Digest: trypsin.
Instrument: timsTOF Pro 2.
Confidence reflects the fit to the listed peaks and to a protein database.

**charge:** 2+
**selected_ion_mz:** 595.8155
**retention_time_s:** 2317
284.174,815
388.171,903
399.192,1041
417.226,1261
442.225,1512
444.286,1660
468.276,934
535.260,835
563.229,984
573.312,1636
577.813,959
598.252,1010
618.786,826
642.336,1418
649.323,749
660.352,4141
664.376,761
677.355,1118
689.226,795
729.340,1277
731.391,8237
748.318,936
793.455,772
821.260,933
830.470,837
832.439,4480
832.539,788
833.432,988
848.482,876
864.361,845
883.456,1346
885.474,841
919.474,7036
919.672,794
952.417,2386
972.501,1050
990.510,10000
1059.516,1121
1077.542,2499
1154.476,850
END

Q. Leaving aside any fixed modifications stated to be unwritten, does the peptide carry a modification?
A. None.

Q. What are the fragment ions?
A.
444.286 → y4
660.352 → y6 +SE
731.391 → y7 +A
832.439 → y8 +T
919.474 → y9 +S
990.510 → y10 +A
1077.542 → y11 +S
642.336 → y6-H2O
972.501 → y10-H2O
1059.516 → y11-H2O
442.225 → b5-H2O
729.340 → b8-H2O

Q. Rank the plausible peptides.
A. LSASTASELSPK (confident)

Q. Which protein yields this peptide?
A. MAP7 domain-containing protein 1 (MAP7D1, Q3KQU3), residues 451 to 462.

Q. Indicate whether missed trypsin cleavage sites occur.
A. Missed cleavages: none.